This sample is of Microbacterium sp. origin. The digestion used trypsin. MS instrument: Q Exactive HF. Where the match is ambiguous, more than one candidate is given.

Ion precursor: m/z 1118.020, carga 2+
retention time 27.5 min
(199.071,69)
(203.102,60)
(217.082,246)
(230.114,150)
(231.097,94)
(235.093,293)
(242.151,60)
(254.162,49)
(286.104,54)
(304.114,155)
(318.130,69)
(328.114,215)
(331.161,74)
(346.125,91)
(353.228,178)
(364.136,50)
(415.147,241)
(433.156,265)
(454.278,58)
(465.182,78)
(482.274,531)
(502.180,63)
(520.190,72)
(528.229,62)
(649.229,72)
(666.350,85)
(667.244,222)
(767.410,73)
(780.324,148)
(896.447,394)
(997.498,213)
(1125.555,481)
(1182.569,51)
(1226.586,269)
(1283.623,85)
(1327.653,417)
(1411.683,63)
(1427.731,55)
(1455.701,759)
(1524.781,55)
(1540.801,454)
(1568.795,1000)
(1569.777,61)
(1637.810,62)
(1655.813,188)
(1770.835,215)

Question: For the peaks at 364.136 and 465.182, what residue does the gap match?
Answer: The separation is 101.046, consistent with threonine (T) at residue mass 101.048.

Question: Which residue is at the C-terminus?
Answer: Glutamate (E).

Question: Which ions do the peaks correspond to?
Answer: internal TT = 203.102 | y(2)-H2O = 217.082 | internal TQ = 230.114 | internal TE = 231.097 | y(2) = 235.093 | internal QI = 242.151 | b(2) = 254.162 | internal SDT-H2O = 286.104 | internal SDT = 304.114 | internal STE = 318.130 | internal TQT = 331.161 | y(3)-H2O = 346.125 | b(3) = 353.228 | y(3) = 364.136 | internal SDTE = 433.156 | a(4) = 454.278 | y(4) = 465.182 | b(4) = 482.274 | y(6)-H2O = 649.229 | b(6) = 666.350 | y(6) = 667.244 | b(7) = 767.410 | y(7) = 780.324 | b(8) = 896.447 | b(9) = 997.498 | b(10) = 1125.555 | b(11) = 1226.586 | b(12) = 1327.653 | b(13) = 1455.701 | a(14) = 1540.801 | b(14) = 1568.795 | b(15)-H2O = 1637.810 | b(15) = 1655.813 | b(16) = 1770.835

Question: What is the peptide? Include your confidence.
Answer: RPVEPSTETQTTQISDTESE (almost certain, 99%)

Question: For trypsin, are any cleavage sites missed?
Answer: Count: 0.

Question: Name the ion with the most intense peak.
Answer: It is b(14) at m/z 1568.795: the first 14 residues (RPVEPSTETQTTQI), charge 1+.